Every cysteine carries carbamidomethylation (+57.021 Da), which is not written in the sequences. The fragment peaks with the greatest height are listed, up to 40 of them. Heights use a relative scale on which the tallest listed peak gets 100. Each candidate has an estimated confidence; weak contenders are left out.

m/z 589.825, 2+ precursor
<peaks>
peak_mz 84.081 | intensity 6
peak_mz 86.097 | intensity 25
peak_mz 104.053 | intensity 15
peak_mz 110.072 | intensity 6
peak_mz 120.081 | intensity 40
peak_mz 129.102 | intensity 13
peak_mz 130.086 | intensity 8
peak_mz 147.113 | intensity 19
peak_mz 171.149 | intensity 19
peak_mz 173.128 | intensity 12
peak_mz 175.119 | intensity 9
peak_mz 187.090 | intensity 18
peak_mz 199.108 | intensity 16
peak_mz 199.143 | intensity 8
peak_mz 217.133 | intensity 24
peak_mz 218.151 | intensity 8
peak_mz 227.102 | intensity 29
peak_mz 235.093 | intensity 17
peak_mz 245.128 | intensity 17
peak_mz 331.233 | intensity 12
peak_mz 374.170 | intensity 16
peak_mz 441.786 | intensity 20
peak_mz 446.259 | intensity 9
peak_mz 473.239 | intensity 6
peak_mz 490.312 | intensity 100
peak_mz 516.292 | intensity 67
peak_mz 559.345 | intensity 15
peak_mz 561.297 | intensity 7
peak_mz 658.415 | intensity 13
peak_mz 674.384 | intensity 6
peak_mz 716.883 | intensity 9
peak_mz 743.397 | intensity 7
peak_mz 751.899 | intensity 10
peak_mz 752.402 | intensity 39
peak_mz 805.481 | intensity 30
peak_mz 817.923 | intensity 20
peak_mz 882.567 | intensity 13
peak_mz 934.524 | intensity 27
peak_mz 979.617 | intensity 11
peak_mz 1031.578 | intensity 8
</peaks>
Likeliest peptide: FPEFVLDLAK, probability 99%
Modified residues: none; Monoisotopic mass: 1177.6383 Da; Share of listed intensity explained: 54%; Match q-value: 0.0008; Peptide ends: one end was not made by the enzyme
Peak labels: y_1 147.113, y_2 218.151, y_3 331.233, y_4 446.259, y_5 559.345, y_6 658.415, y_7 805.481, y_8 934.524, y_9 1031.578, y_9^2 516.292, b_2 245.128, b_3 374.170, y_1-18 129.102, y_1-17 130.086, a_2 217.133, internal-PE-28 199.108, internal-PE 227.102, internal-PEFV 473.239, K-17 immonium 84.081, L/I immonium 86.097, F immonium 120.081

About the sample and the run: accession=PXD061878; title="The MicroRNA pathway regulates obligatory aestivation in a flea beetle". Organism: Psylliodes chrysocephalus. The sample: material: whole body, adult females (pool of 4). The proteins underwent trypsin digestion. Fragment spectra were generated by HCD and measured on Q Exactive.